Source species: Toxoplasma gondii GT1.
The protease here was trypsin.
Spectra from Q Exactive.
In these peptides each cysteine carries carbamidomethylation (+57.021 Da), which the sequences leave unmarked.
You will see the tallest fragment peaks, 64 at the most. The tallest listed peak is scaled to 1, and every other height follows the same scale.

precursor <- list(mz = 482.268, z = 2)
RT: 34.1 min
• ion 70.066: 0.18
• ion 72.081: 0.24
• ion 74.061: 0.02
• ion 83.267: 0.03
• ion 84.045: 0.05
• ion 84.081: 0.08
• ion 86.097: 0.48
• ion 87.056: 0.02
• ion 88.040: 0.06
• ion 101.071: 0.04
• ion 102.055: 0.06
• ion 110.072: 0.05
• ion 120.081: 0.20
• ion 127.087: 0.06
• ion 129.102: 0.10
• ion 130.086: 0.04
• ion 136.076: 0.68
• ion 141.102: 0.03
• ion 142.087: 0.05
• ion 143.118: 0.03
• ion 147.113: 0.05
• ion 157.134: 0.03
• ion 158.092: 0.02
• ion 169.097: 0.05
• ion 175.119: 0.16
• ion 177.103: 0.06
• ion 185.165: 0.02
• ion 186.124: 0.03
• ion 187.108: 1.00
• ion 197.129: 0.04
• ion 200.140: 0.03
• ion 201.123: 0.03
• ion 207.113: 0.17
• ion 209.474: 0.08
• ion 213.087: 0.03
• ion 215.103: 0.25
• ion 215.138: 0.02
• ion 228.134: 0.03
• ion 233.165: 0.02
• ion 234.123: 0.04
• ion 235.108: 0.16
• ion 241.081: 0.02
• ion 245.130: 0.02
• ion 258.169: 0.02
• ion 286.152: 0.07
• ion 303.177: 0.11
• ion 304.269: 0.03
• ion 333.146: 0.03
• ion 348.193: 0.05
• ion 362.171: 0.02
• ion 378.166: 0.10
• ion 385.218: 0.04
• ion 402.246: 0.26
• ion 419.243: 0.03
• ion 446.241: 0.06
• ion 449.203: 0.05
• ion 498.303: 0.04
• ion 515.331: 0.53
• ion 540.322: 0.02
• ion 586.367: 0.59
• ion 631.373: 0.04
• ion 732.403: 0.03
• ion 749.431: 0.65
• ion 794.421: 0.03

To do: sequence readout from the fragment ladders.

The 2+ precursor at m/z 482.268 corresponds to a neutral mass of 962.521 Da.

Series: y; read from: C-terminus; start: water plus a proton (19.018):
y1 175.119: +156.101 = R
y2 303.177: +128.058 = Q
y3 402.246: +99.069 = V
y4 515.331: +113.085 = L/I
y5 586.367: +71.036 = A
y6 749.431: +163.064 = Y
Last y ion to MH+: 214.10 = a gap (could be D + V, in either order)

From a start of one proton (1.007), the b ions read from the N-terminal end:
b2 215.103: +214.096 = a gap (could be D + V, in either order)
b3 378.166: +163.063 = Y
b4 449.203: +71.037 = A

Putting the steps together: (214.096 Da)YALVQR. This is not a full sequence. L stands for leucine or isoleucine, which have the same mass.

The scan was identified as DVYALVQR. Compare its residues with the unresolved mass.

- DV: calculated 214.095, observed 214.096
Calculated mass 962.519 Da; observed 962.521 Da.

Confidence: very strong
Annotation:
- y1, 175.119
- y2, 303.177
- y3, 402.246
- y4, 515.331
- y4(2+), 258.169
- y5, 586.367
- y6, 749.431
- b2, 215.103
- b3, 378.166
- b4, 449.203
- y1-NH3, 158.092
- y2-NH3, 286.152
- y3-NH3, 385.218
- y4-NH3, 498.303
- y6-NH3, 732.403
- a1, 88.040
- a2, 187.108
- int(VQ-CO), 200.140
- int(YA-CO), 207.113
- int(VQ), 228.134
- int(YA), 235.108
- int(YAL), 348.193
- imm V, 72.081
- imm Q-NH3, 84.045
- imm L/I, 86.097
- imm Q, 101.071
- imm Y, 136.076